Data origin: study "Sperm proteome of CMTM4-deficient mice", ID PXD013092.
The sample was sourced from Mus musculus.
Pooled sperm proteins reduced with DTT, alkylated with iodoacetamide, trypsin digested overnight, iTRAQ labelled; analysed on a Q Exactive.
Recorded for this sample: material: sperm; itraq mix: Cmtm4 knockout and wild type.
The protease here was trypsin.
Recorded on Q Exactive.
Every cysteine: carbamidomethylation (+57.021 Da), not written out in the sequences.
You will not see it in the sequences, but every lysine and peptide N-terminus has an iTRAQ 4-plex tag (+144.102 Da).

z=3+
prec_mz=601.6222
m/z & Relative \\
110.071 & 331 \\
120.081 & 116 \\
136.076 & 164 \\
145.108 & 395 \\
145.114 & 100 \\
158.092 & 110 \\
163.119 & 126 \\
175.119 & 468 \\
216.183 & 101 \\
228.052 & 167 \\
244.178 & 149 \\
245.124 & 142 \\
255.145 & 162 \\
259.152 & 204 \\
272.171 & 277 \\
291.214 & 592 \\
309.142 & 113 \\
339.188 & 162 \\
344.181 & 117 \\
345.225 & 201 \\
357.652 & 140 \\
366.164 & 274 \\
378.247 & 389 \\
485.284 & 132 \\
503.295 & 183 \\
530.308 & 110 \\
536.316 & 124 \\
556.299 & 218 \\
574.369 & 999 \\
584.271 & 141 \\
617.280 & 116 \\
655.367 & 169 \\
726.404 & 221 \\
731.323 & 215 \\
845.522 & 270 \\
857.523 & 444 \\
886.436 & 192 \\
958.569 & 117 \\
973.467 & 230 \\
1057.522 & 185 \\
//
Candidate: GHYN[+0.9840]NVSCAVFHPR, fairly high
Mass error: +0.4 ppm
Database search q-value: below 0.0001
From protein: Coatomer subunit alpha (Copa, Q8CIE6)
Location: 247-260
Taxon: Mus musculus
Fragment matches: 175.119 [y1], 145.108 [whole tag], 110.071 [H immonium], 272.171 [y2], 366.164 [b5^2], 973.467 [y8], 726.404 [y6], 556.299 [y4], 731.323 [b5], 886.436 [y7], 655.367 [y5], 136.076 [Y immonium], 339.188 [b2], 255.145 [y2-17], 357.652 [b5-17^2], 617.280 [b4], 120.081 [F immonium], 309.142 [b4^2], 158.092 [y1-17]